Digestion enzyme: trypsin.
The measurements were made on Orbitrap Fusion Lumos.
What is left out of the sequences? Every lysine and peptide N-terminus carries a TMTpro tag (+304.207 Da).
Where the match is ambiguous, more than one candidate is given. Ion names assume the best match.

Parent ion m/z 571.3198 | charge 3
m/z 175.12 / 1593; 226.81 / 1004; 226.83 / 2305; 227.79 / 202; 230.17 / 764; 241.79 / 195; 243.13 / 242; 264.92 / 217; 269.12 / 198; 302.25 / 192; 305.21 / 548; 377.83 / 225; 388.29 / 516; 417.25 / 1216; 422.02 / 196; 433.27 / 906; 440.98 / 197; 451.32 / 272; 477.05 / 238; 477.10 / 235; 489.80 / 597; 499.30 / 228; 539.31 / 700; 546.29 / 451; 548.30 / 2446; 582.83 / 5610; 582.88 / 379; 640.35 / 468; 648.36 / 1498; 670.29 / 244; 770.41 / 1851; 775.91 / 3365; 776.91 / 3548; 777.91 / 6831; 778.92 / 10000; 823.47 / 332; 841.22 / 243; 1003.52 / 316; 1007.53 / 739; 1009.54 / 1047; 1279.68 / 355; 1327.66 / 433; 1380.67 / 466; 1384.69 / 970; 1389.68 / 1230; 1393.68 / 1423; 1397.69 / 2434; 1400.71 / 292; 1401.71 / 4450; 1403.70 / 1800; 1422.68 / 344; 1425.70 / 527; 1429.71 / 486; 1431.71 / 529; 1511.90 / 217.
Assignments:
m/z 175.12: y1
m/z 417.25: y3
m/z 546.29: y4
m/z 489.80: y5 2+
m/z 582.83: y7 2+
m/z 1279.68: y8
m/z 640.35: y8 2+
m/z 433.27: b1
m/z 548.30: b2
m/z 648.36: b6 2+
m/z 305.21: tag ion
Peptide: QDGEKELER [firm]
Molecular formula: C60[13C]14H124N16[15N]4O25 | Precursor neutral mass: 1710.938 Da | Order taken from the database: G3-E4, L7-E8